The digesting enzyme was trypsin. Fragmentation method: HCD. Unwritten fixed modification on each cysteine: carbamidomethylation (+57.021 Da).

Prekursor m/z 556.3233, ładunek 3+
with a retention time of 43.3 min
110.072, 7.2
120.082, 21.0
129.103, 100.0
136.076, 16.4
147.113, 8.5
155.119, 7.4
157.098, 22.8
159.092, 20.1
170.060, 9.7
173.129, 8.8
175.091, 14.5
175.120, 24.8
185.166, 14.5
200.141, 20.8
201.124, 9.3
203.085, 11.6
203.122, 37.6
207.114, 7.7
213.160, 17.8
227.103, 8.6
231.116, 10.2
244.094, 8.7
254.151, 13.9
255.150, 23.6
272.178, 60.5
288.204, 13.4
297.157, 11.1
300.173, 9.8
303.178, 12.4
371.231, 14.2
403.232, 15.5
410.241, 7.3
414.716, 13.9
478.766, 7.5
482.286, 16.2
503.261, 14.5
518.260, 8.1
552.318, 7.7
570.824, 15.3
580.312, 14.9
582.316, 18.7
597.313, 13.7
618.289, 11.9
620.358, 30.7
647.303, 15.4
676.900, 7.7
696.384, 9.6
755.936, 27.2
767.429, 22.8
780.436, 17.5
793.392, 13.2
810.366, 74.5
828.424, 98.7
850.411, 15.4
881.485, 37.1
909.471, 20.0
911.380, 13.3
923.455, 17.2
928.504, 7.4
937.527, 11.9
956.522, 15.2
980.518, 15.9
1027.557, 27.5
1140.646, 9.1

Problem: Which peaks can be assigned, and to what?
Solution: 129.103 a2 | 157.098 b2 | 175.120 y1 | 297.157 b4-H2O | 303.178 y2 | 371.231 internal-VGTI | 410.241 b5-H2O | 414.716 y7^2+ | 478.766 y8^2+ | 503.261 y4 | 570.824 y10^2+ | 618.289 y5 | 620.358 y11^2+ | 676.900 y12^2+ | 755.936 y14^2+ | 828.424 y7 | 956.522 y8 | 1027.557 y9 | 1140.646 y10

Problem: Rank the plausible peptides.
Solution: GVGTIVIAKPLDAEQR, probability 99%

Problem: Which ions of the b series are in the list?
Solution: b2.

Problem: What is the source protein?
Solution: Protocadherin Fat 3 (FAT3, Q8TDW7), residues 1411 to 1426.